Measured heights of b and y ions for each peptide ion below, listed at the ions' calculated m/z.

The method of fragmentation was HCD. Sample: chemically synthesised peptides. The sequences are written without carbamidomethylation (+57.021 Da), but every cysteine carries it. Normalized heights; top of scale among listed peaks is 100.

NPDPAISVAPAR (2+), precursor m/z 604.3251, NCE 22
175.119, 4 (y1)
212.103, 65 (b2)
327.130, 34 (b3)
343.209, 17 (y3)
414.246, 22 (y4)
424.183, 4 (b4)
441.264, 29 (y9 2+)
495.220, 7 (b5)
498.777, 26 (y10 2+)
513.314, 10 (y5)
547.304, 48 (y11 2+)
600.346, 70 (y6)
608.304, 20 (b6)
695.336, 3 (b7)
713.430, 15 (y7)
784.468, 8 (y8)
794.404, 4 (b8)
865.441, 9 (b9)
881.520, 100 (y9)
996.547, 14 (y10)

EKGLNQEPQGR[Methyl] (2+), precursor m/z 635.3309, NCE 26
189.135, 4 (y1)
246.156, 10 (y2)
258.145, 15 (b2)
315.166, 11 (b3)
428.250, 16 (b4)
471.267, 94 (y4)
506.762, 3 (y9 2+)
542.293, 4 (b5)
570.810, 36 (y10 2+)
600.310, 41 (y5)
670.352, 4 (b6)
728.369, 33 (y6)
799.394, 32 (b7)
842.411, 67 (y7)
955.496, 17 (y8)
1012.517, 100 (y9)
1024.506, 2 (b9)
1081.527, 3 (b10)

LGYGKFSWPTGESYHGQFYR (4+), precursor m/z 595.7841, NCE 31
171.113, 21 (b2)
175.119, 11 (y1)
404.198, 19 (y6 2+)
481.221, 37 (y12 3+)
485.251, 5 (y3)
529.246, 14 (y8 2+)
613.309, 6 (y4)
622.278, 44 (y10 2+)
670.331, 40 (y5)
672.802, 60 (y11 2+)
682.987, 5 (y17 3+)
721.328, 100 (y12 2+)
737.341, 5 (y18 3+)
753.393, 17 (b7)
756.348, 24 (y19 3+)
807.390, 33 (y6)
857.884, 9 (y14 2+)
931.418, 5 (y15 2+)
939.472, 20 (b8)
970.453, 11 (y7)
1057.485, 12 (y8)
1186.528, 3 (y9)
1243.549, 9 (y10)
1441.650, 3 (y12)